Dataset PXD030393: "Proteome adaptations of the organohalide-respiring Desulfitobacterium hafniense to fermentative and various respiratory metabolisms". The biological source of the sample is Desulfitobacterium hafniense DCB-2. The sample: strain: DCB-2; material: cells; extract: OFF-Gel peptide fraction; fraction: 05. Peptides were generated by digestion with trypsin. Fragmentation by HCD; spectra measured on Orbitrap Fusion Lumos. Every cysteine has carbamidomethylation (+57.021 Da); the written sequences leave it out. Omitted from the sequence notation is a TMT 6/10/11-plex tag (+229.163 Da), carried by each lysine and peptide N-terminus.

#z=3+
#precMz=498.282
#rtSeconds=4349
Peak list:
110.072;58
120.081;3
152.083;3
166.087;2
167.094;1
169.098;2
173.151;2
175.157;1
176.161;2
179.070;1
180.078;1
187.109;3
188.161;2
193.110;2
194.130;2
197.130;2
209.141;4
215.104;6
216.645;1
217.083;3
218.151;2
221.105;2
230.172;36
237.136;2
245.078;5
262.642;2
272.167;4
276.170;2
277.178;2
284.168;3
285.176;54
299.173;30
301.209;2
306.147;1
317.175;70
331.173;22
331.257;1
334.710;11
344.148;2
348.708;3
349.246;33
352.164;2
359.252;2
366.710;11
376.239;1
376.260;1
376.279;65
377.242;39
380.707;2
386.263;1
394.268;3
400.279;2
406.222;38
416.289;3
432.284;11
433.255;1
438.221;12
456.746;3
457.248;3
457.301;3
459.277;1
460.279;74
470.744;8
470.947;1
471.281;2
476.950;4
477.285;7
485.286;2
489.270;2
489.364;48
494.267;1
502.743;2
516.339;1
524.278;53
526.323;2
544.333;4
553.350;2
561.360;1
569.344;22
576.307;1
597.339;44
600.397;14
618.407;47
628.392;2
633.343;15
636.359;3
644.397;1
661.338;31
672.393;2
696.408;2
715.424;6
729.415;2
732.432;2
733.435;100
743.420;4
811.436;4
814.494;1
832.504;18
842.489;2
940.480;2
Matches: {"FM[+15.9949]HVDELK": "99%"}
Formula: C62[13C]8H111N13[15N]2O18S | Calculated mass: 1491.8161 Da | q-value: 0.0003 | Protein's organism: Desulfitobacterium hafniense | Order taken from the database: none
Labelled peaks: imm H = 110.072, imm F = 120.081, internal VD-28 = 187.109, internal HV-28 = 209.141, internal VD = 215.104, internal DE-28 = 217.083, whole tag = 230.172, internal HV = 237.136, internal DE = 245.078, b3^2+ = 331.173, internal VDE = 344.148, a1 = 349.246, internal HVD = 352.164, y1-17 = 359.252, y1 = 376.279, b1 = 377.242, b4^2+ = 380.707, b5^2+ = 438.221, b2-64 = 460.279, prec-64^3+ = 476.950, y6^2+ = 485.286, y2 = 489.364, b6^2+ = 502.743, b2 = 524.278, b3-64 = 597.339, y3-18 = 600.397, y3 = 618.407, a3 = 633.343, b3 = 661.338, b4-64 = 696.408, y4-18 = 715.424, y4 = 733.435, b5-64 = 811.436, y5-18 = 814.494, y5 = 832.504, b6-64 = 940.480